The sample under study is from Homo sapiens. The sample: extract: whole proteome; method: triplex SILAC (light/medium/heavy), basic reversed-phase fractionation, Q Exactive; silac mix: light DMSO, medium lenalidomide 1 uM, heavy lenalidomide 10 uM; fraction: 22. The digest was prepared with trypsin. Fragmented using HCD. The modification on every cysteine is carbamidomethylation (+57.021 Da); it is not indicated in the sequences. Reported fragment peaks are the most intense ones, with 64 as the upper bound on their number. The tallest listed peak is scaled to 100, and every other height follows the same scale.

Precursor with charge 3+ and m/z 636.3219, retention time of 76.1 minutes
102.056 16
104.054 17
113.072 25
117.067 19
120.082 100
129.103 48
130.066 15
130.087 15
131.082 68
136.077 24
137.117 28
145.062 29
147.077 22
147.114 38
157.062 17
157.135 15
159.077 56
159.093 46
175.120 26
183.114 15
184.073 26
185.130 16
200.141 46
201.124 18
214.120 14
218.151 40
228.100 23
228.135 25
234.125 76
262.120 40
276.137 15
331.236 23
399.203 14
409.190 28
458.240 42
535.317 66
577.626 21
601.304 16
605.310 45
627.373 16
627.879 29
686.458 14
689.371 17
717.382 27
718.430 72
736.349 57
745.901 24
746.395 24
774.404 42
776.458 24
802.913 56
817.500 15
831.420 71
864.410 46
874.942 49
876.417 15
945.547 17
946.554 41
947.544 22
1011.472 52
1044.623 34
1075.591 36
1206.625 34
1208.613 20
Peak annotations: 147.114 (y1 +K), 218.151 (y2 +A), 331.236 (y3 +L), 686.458 (y6 +NKL), 817.500 (y7 +M), 946.554 (y8 +E), 1075.591 (y9 +E), 1206.625 (y10 +M), 717.382 (y13^2+ +GGL), 745.901 (y14^2+ +G), 774.404 (y15^2+ +G), 802.913 (y16^2+ +G), 831.420 (y17^2+ +G), 874.942 (y18^2+ +S), 159.077 (b2 +AS), 129.103 (y1-H2O), 130.087 (y1-NH3), 200.141 (y2-H2O), 201.124 (y2-NH3), 228.100 (b3-H2O), 131.082 (a2), 228.135 (int(GGL)), 102.056 (Imm-E), 104.054 (Imm-M)
Best hit: ASSGGGGGGLMEEMNKLLAK [99%]
Mods: none | Theoretical neutral mass: 1905.9288 Da | From protein: Ena/VASP-like protein (EVL, Q9UI08) | Organism: Homo sapiens | Precursor neutral mass: 1905.944 Da | Residues whose order the peaks leave open: A1-S2, G8-L10, N15-L17
Probable second peptide in the scan: NFFQMFPADR, 2+, precursor 636.80. Ions: 175.120 (y1), 262.120 (b2), 409.190 (b3), 458.240 (y4), 605.310 (y5), 736.349 (y6), 864.410 (y7), 1011.472 (y8)